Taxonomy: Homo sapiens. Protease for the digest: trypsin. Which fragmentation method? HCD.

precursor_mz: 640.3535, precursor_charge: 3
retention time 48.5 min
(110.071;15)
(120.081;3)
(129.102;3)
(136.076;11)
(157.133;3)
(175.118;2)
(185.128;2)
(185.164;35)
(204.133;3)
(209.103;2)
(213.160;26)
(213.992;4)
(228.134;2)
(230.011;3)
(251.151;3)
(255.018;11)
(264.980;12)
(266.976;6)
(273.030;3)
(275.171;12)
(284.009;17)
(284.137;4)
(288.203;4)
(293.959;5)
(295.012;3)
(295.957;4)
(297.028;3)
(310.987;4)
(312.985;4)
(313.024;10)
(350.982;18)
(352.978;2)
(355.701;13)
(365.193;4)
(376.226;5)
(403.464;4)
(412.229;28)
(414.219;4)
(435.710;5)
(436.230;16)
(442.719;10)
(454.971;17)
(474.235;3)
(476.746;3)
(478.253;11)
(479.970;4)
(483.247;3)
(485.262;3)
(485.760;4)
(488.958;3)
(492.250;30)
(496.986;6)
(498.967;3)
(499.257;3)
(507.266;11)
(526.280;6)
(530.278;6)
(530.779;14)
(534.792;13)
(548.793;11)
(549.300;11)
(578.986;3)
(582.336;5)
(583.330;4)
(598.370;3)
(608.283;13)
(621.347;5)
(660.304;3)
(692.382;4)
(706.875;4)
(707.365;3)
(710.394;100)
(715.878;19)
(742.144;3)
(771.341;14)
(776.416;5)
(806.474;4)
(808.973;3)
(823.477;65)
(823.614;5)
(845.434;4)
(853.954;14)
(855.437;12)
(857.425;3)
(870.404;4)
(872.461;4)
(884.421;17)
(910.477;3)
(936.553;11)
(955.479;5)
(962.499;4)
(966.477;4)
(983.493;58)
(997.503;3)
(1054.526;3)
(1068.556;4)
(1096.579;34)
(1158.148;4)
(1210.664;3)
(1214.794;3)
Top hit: VLYLHN[+0.9840]NQLLAGGLHAGK
Assignment confidence: more likely than not, 65%
Not ruled out: VLYLHNN[+0.9840]QLLAGGLHAGK (less likely, 30%)
These differ only in where the modification sits.
Protein: Interleukin-36 receptor antagonist protein (IL36RN, Q9UBH0)
Protein positions: 18-35
Labelled peaks under the best match: 110.071 -> immonium H, 129.102 -> y1-H2O, 136.076 -> immonium Y, 157.133 -> LA-CO internal, 185.128 -> LA internal, 185.164 -> a2, 204.133 -> y2, 209.103 -> HA internal, 213.160 -> b2, 228.134 -> GGL internal, 251.151 -> LH internal, 275.171 -> y3, 355.701 -> y8^2+, 365.193 -> GGLH internal, 376.226 -> b3, 412.229 -> y4, 483.247 -> b8-H2O^2+, 492.250 -> b8^2+, 548.793 -> b9^2+, 582.336 -> y6, 707.365 -> y14-NH3^2+, 710.394 -> y8, 715.878 -> y14^2+, 823.477 -> y9, 845.434 -> y16-NH3^2+, 853.954 -> y16^2+, 855.437 -> b7, 936.553 -> y10, 983.493 -> b8, 1096.579 -> b9